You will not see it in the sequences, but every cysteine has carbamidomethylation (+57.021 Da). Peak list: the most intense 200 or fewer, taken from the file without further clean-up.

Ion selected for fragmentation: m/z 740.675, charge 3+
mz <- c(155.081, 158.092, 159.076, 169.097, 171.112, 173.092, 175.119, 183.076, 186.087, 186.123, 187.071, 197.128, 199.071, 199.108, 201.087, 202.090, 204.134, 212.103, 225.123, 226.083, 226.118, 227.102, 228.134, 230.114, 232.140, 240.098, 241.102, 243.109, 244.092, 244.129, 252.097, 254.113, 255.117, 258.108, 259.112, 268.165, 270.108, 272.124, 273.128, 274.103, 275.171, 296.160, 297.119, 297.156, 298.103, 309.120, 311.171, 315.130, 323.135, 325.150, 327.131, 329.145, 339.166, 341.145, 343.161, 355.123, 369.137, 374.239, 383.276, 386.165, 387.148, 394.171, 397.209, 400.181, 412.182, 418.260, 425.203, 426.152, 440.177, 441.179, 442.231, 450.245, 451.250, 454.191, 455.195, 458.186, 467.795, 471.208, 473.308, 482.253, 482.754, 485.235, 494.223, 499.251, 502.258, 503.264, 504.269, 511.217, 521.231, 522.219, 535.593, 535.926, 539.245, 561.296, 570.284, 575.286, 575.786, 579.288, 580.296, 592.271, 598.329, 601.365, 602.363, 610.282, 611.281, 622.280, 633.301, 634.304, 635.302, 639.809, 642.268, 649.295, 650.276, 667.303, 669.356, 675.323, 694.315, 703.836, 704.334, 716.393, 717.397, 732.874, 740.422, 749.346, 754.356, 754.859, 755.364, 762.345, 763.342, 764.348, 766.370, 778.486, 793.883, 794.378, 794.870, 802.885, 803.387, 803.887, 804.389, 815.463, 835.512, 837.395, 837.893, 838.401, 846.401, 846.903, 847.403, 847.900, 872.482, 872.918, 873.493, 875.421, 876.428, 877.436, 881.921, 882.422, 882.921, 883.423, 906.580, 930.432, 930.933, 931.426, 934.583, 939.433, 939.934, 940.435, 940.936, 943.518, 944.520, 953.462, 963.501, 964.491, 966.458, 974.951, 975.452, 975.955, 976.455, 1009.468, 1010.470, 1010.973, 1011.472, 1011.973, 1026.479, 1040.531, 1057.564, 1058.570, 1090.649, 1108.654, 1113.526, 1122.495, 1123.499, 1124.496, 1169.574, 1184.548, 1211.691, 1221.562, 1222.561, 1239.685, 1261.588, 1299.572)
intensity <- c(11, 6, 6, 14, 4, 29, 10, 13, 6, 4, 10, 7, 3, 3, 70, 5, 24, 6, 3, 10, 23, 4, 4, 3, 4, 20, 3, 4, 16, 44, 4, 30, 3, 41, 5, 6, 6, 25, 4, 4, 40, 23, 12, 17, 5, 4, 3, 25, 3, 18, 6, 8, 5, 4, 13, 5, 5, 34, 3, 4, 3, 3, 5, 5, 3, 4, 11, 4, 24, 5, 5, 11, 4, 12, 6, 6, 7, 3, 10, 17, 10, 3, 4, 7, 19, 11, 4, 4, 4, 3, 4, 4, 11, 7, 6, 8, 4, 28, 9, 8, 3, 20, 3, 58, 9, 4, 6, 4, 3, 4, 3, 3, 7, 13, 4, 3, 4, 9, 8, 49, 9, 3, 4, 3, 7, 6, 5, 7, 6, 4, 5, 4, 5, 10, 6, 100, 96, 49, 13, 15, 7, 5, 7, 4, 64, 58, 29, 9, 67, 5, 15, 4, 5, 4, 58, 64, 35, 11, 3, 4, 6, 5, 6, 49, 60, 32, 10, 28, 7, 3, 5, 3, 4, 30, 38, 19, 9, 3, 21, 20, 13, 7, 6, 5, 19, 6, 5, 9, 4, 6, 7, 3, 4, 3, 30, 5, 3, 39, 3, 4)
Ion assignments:
| m/z | ion |
|---|---|
| 158.092 | y1-NH3 |
| 159.076 | AS internal |
| 171.112 | PT-CO internal |
| 173.092 | a2 |
| 175.119 | y1 |
| 183.076 | b2-H2O |
| 187.071 | AD internal |
| 199.108 | PT internal |
| 201.087 | b2 |
| 202.090 | b2 iso1 |
| 212.103 | TGA-H2O internal |
| 230.114 | TGA internal |
| 232.140 | y2 |
| 244.129 | a3 |
| 254.113 | b3-H2O |
| 255.117 | b3-H2O iso1 |
| 272.124 | b3 |
| 273.128 | b3 iso1 |
| 274.103 | DAS internal |
| 325.150 | b4-H2O |
| 329.145 | AAAD internal |
| 343.161 | b4 |
| 387.148 | AEAD internal |
| 440.177 | b5-H2O |
| 441.179 | b5-H2O iso1 |
| 450.245 | y4 |
| 451.250 | y4 iso1 |
| 458.186 | b5 |
| 482.253 | y8++ |
| 482.754 | y8++ iso1 |
| 511.217 | b6-H2O |
| 575.286 | y10++ |
| 575.786 | y10++ iso1 |
| 579.288 | y5 |
| 580.296 | y5 iso1 |
| 639.809 | y11++ |
| 675.323 | y12++ |
| 694.315 | y6 |
| 703.836 | y13++ |
| 704.334 | y13++ iso1 |
| 754.356 | y14++ |
| 754.859 | y14++ iso1 |
| 755.364 | y14++ iso2 |
| 793.883 | y15-H2O++ |
| 794.378 | y15-NH3++ |
| 802.885 | y15++ |
| 803.387 | y15++ iso1 |
| 803.887 | y15++ iso2 |
| 804.389 | y15++ iso3 |
| 837.395 | y16-H2O++ |
| 837.893 | y16-NH3++ |
| 838.401 | y16-NH3++ iso1 |
| 846.401 | y16++ |
| 846.903 | y16++ iso1 |
| 847.403 | y16++ iso2 |
| 847.900 | y16++ iso3 |
| 872.918 | y17-H2O++ |
| 881.921 | y17++ |
| 882.422 | y17++ iso1 |
| 882.921 | y17++ iso2 |
| 883.423 | y17++ iso3 |
| 930.432 | y18-H2O++ |
| 930.933 | y18-H2O++ iso1 |
| 931.426 | y18-H2O++ iso2 |
| 939.433 | y18++ |
| 939.934 | y18++ iso1 |
| 940.435 | y18++ iso2 |
| 940.936 | y18++ iso3 |
| 963.501 | y8 |
| 974.951 | y19++ |
| 975.452 | y19++ iso1 |
| 975.955 | y19++ iso2 |
| 976.455 | y19++ iso3 |
| 1010.470 | y20++ |
| 1010.973 | y20++ iso1 |
| 1011.472 | y20++ iso2 |
| 1011.973 | y20++ iso3 |
| 1261.588 | y11-NH3 |
Top hit: EAAADASPTGAEADRIDEFAGR (prob. 99%)
Modified residues: none; Formula: C91H142N28O37; Monoisotopic mass: 2219.0091 Da; Source protein: Transcriptional regulator, putative (SPO1022, Q5LUN1); Residues: 79-100; Organism: Ruegeria pomeroyi; Order taken from the database: E1-A2, A13-D14, R15-I16, F19-A20
Probably mixed in: EQVDMIEMPSGNK/2 at m/z 739.33, with b2 258.108, y5 502.258, y6 633.301, y7 762.345, y8 875.421

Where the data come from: Species listed for the study: Alteromonas macleodii and Ruegeria pomeroyi DSS-3. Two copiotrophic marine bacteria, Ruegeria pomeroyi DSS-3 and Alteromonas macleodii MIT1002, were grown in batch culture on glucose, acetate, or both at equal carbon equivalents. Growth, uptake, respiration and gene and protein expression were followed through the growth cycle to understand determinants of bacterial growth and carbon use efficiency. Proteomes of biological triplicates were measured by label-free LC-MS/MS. The digesting enzyme was trypsin. Spectrometer: Orbitrap Fusion.